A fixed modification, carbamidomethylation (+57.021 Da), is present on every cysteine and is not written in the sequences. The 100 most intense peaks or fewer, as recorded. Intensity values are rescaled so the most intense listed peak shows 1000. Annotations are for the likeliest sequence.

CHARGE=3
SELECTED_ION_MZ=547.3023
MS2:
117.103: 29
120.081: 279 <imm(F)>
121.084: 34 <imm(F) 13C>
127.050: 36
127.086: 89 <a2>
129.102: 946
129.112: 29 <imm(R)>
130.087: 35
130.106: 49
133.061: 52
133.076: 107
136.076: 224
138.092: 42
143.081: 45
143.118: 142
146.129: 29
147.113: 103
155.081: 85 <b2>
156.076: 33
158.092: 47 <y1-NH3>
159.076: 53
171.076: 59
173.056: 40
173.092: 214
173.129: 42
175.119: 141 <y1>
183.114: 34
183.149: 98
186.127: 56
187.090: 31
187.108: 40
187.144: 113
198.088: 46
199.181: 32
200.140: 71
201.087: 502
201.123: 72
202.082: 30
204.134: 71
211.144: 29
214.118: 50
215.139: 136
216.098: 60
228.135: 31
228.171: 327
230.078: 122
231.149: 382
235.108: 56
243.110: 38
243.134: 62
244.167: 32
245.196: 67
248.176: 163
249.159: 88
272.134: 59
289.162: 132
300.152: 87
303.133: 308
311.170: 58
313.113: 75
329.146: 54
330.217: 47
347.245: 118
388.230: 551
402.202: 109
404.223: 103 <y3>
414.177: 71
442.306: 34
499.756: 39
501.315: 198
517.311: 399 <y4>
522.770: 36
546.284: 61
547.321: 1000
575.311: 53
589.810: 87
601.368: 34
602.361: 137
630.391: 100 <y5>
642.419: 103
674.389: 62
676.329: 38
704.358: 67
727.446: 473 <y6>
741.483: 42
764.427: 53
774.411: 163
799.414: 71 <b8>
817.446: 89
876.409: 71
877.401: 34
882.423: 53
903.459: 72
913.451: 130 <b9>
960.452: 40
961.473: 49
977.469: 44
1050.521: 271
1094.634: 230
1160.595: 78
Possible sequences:
1) GPFKPASNNPILTQR, 99%
PTMs: none
Chemical formula: C73H118N22O21
Monoisotopic mass: 1638.8842 Da
Error: +0.5 ppm
Explained intensity: 17%
Cleavages seen: 7 of 14
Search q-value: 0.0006
Measured neutral mass: 1638.885 Da
Residues whose order the peaks leave open: G1-P2, F3-N8, T13-Q14

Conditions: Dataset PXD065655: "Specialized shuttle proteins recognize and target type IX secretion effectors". The biological material was derived from Flavobacterium johnsoniae. Recorded for this sample: strain: CJ1827 (streptomycin-resistant derivative of ATCC 17061); material: cell lysate; medium: Casitone Yeast Extract (CYE); extract: anti-GFP co-immunoprecipitation after DSSO cross-linking. Digest: trypsin. The mass spectrometer used for acquisition was Q Exactive Plus. The software merged each recognised isotope cluster into one peak at charge 1.